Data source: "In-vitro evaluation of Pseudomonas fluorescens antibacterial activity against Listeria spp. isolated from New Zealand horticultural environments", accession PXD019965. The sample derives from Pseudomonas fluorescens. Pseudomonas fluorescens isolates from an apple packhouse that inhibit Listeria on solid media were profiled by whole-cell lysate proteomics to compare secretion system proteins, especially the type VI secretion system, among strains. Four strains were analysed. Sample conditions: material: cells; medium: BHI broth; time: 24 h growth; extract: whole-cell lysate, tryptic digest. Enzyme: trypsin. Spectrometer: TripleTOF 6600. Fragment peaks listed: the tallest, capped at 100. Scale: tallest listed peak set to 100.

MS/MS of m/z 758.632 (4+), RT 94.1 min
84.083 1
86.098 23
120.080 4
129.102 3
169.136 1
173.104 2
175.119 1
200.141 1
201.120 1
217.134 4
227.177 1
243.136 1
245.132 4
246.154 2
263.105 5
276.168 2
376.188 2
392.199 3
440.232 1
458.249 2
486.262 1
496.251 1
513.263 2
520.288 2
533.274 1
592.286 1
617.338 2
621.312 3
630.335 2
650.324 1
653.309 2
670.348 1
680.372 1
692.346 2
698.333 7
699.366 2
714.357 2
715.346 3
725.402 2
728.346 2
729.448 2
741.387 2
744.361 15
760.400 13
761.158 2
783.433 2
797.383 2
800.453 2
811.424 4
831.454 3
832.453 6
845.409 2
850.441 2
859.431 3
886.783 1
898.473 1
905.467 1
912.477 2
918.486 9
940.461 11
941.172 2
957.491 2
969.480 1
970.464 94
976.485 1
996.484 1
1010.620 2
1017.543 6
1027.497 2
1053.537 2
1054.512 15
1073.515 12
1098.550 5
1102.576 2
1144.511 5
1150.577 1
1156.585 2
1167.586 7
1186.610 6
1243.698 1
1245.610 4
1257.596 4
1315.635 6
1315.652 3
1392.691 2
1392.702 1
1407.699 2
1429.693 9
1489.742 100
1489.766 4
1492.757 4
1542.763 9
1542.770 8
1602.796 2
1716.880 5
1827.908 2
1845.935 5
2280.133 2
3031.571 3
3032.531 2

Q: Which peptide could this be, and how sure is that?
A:
1. FDIPVKDEELENLPFFKPEPNSAEAR: 0.99

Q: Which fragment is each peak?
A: imm L/I 86.098, imm F 120.080, y1 175.119, EL internal 243.136, y2 246.154, b2 263.105, FK internal 276.168, b3 376.188, PFF internal 392.199, PFFK internal 520.288, y5 533.274, PVKDEE internal 698.333, b12^2+ 715.346, y7 744.361, b14-H2O^2+ 811.424, y15-NH3^2+ 850.441, y9 970.464, b9 1073.515, y10 1098.550, b10 1186.610, y11 1245.610, b11 1315.635, y12 1392.691, b12 1429.693, y13 1489.742, b13 1542.770, y14 1602.796, y15 1716.880, y16-H2O 1827.908, y16 1845.935

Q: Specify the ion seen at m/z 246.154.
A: The peak at m/z 246.154 is y2: the last 2 residues (AR), charge 1+.

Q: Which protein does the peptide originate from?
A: Pyruvate dehydrogenase E1 component (SAMN04488487_2609, A0ABY1TB52), residues 417 to 442; the same sequence is also encoded elsewhere (other genes: 7).

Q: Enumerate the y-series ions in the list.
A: y1, y2, y5, y7, y9, y10, y11, y12, y13, y14, y15 and y16.